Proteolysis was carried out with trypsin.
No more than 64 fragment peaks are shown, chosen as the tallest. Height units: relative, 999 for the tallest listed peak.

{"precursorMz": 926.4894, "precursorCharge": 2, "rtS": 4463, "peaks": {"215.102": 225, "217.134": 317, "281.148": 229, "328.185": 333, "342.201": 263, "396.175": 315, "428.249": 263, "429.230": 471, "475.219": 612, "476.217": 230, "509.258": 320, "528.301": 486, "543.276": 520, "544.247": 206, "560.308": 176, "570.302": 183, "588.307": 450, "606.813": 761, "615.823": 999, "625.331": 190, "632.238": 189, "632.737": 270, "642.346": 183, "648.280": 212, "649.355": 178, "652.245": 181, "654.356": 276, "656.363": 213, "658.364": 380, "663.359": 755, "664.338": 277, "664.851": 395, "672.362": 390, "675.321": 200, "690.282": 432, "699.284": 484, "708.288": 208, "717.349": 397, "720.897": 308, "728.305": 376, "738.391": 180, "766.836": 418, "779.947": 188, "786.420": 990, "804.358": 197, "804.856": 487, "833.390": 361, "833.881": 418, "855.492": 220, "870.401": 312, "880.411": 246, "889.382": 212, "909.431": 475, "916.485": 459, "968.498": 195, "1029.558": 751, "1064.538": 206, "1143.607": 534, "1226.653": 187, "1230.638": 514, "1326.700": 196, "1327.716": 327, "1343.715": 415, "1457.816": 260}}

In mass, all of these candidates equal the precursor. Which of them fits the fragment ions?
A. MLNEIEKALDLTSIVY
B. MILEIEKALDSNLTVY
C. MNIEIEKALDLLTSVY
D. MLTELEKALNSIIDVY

Candidate D.

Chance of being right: 99%
Interpreted peaks: 215.10 DV internal, 217.13 a2, 281.15 y2, 328.19 IDV internal, 342.20 IID internal, 396.18 y3, 428.25 LNSI internal, 429.23 SIID internal, 475.22 b4, 509.26 y4, 560.31 a5, 570.30 b5-H2O, 588.31 b5, 606.81 b11-H2O 2+, 615.82 b11 2+, 663.36 b12-H2O 2+, 672.36 b12 2+, 717.35 b6, 786.42 b14 2+, 916.49 b8, 1029.56 b9, 1143.61 b10, 1230.64 b11, 1326.70 b12-NH3, 1343.72 b12